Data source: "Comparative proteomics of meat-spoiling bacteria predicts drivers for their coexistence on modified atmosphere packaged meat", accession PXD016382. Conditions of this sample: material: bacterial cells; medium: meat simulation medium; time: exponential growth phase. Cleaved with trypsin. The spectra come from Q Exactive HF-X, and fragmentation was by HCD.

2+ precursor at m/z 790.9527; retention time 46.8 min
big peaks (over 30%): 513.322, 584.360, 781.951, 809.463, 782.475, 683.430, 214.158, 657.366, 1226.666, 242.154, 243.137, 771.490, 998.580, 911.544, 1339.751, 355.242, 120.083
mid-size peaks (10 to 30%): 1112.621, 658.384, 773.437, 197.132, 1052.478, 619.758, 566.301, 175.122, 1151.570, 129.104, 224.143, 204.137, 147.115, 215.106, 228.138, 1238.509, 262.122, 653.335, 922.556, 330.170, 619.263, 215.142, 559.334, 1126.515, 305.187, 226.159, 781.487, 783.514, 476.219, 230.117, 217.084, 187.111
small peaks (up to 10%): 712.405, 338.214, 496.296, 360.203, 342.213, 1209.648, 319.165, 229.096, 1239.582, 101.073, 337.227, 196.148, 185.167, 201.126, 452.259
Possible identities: {"QLLNNSEVVAPQIR": "99%"}
Elemental formula: C68H117N21O22 | Theoretical neutral mass: 1579.8682 Da | Precursor error: +14.3 ppm | Explained intensity: 52% | Precursor neutral mass: 1579.891 Da | Residues whose order the peaks leave open: Q1-L2, E7-V8, P11-I13
Fragment matches: a1 at 101.073; y1 at 175.122; a2 at 214.158; int SE at 217.084; b2-H2O at 224.143; int LN at 228.138; int NN at 229.096; b2 at 242.154; b3-H2O at 337.227; b3-NH3 at 338.214; b3 at 355.242; b4-NH3 at 452.259; y4-NH3 at 496.296; y4 at 513.322; b5-NH3 at 566.301; y5 at 584.360; b6-NH3 at 653.335; y6 at 683.430; p-H2O++ at 781.951; y8 at 911.544; y9 at 998.580; y10 at 1112.621; y11-NH3 at 1209.648; y11 at 1226.666; y12 at 1339.751
Probable second peptide in the scan: KPFSVVIPPPNVTGK, charge 2, m/z 790.48; its peaks: y1 at 147.115; y2 at 204.137; b2 at 226.159; y3 at 305.187; b5 at 559.334; y7 at 712.405; b7 at 771.490; y8 at 809.463